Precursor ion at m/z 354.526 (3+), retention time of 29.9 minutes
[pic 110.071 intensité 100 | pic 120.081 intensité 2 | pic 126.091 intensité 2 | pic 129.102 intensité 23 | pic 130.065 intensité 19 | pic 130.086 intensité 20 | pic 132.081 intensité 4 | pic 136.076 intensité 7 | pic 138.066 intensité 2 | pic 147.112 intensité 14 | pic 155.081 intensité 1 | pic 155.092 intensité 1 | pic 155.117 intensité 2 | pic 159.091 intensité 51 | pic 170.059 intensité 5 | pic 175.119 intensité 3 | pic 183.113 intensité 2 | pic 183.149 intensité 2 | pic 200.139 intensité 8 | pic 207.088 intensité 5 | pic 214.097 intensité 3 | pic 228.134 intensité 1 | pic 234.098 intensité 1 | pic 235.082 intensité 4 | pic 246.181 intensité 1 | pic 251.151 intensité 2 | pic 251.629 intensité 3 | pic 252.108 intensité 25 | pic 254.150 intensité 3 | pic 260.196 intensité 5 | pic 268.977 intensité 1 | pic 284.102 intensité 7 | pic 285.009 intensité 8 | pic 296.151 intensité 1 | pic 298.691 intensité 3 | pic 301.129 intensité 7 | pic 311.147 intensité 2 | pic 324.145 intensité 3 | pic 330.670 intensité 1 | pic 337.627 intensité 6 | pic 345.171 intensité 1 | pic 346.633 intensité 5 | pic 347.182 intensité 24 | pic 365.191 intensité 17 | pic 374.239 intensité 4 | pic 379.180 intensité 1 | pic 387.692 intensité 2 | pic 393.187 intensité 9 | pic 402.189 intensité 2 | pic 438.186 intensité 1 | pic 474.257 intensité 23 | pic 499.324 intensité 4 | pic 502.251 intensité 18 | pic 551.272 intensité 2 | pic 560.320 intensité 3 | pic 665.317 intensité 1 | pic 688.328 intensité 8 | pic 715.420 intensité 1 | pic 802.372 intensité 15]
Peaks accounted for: imm H at 110.071, y1-H2O+ at 129.102, y1-NH3+ at 130.086, y1+ at 147.112, imm W at 159.091, internal NL-CO at 200.139, internal NL at 228.134, b2-H2O+ at 234.098, b2-NH3+ at 235.082, internal LH at 251.151, b4++ at 251.629, b2+ at 252.108, y2+ at 260.196, internal HW-CO at 296.151, internal WN at 301.129, internal HW at 324.145, b3-H2O+ at 347.182, b3+ at 365.191, y3+ at 374.239, internal HWN at 438.186, a4+ at 474.257, b4+ at 502.251, internal NLHW at 551.272, y4+ at 560.320, b5+ at 688.328, b6+ at 802.372
Rank 1: HNLHWNLK
Conf.: 99%
Other contenders: -
Modified residues: none
Molecular formula: C49H72N16O11
Calculated monoisotopic mass: 1060.5566 Da
Intensity explained: 76%
Bond coverage: 6 of 7
Source protein: Ferritin/DPS domain-containing protein (HMPREF9195_00594, A0AA87NTL7)

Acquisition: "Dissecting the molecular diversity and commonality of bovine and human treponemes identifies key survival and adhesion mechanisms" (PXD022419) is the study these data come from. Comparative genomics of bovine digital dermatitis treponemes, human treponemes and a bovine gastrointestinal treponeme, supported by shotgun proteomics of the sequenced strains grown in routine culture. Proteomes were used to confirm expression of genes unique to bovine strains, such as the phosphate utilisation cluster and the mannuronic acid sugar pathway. Conditions of this sample: material: cell pellet. Proteins were proteolysed with trypsin. Instrument used: Q Exactive.